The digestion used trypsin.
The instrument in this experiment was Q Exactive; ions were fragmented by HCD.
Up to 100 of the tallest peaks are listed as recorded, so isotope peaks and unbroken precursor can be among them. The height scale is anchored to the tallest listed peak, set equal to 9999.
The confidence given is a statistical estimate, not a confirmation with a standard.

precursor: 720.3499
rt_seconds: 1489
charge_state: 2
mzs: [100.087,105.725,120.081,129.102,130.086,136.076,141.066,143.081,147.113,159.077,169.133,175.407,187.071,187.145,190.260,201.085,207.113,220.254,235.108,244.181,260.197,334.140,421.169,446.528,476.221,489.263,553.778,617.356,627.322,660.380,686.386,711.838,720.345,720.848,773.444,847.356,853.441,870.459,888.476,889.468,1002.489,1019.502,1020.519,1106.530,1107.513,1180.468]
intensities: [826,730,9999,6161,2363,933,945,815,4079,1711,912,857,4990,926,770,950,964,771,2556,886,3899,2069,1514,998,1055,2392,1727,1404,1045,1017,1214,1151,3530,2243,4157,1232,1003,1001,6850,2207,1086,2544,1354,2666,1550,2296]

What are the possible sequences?
GEFSMN(deam)GVKNDLK (0.99)

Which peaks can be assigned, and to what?
120.081 is F immonium | 888.476 is y8 | 129.102 is y1-H2O | 187.071 is b2 | 773.444 is y7 | 147.113 is y1 | 260.197 is y2 | 720.345 is precursor²⁺ | 1106.530 is y10 | 235.108 is int(FS) | 1019.502 is y9 | 489.263 is y4 | 130.086 is y1-NH3 | 1180.468 is b11 | 720.848 is precursor²⁺ isotope | 334.140 is b3 | 553.778 is y10²⁺ | 159.077 is a2 | 421.169 is b4 | 617.356 is y5 | 711.838 is precursor-NH3²⁺ | 1002.489 is y9-NH3 | 476.221 is b9²⁺ | 627.322 is y11²⁺ | 870.459 is y8-H2O | 207.113 is int(FS-CO)

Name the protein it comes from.
Peptidyl-prolyl cis-trans isomerase (ANACAC_00836, B0MBA9, Anaerostipes caccae), residues 74 to 86.